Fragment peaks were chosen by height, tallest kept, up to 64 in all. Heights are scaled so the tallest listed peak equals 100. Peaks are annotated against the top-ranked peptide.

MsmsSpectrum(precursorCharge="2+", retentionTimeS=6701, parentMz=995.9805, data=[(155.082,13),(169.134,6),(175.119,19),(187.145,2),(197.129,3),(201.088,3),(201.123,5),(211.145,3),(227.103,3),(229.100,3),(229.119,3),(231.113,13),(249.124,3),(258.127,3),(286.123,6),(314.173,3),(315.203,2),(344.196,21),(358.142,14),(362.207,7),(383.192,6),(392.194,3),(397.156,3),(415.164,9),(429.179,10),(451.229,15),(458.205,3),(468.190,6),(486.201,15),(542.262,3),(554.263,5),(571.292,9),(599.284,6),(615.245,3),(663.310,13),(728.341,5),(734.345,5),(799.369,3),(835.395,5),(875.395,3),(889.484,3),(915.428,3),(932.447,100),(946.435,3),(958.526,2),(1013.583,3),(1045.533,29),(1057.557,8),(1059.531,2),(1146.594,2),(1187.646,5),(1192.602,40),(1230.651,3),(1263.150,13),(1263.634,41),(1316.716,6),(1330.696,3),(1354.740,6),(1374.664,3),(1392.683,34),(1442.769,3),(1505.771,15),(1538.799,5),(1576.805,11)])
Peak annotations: y1 +R (175.119); y3 +FE (451.229); y5 +PD (663.310); y6 +A (734.345); y7 +T (835.395); y8 +P (932.447); y9 +L (1045.533); y10 +F (1192.602); y11 +A (1263.634); y12 +E (1392.683); y13 +I (1505.771); y14 +A (1576.805); b2 +GP (155.082); b3 +M (286.123); b4 +E (415.164); b5 +A (486.201); b6 +I (599.284); b7 +E (728.341); b8 +A (799.369); b9 +F (946.435); b10 +L (1059.531); y8-NH3 (915.428); y12-H2O (1374.664); b4-H2O (397.156); b5-H2O (468.190); a3 (258.127); a5 (458.205); a6 (571.292); int. EA (201.088); int. LP (211.145); int. PM (229.100); int. EAI (314.173); int. PME (358.142); int. PMEA (429.179); int. PMEAI (542.262)
Ranking:
#1 GPMEAIEAFLPTAPDFER | 99%
Chemical formula: C90H135N21O28S | Calculated mass: 1989.9506 Da | Precursor mass error: -2.1 ppm | Intensity explained: 75% | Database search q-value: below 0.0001 | Source protein: Cephalosporin hydroxylase family protein (MXAN_4416, Q1D436) | Taxon: Myxococcus xanthus | Order not shown by the fragments: G1-P2, P14-D15, F16-E17
Probably mixed in: FTLVPPEIEAYADAHTTAPAPLFDELR, 3+, precursor 995.51. Ions: b2 (249.124); b3 (362.207); y7 (889.484); y12 (1330.696); y14 (1538.799)

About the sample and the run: This one is from Myxococcus xanthus DK 1622. Experimental condition: strain: DK1622 derivative. The digestion used trypsin. Acquisition instrument: Q Exactive.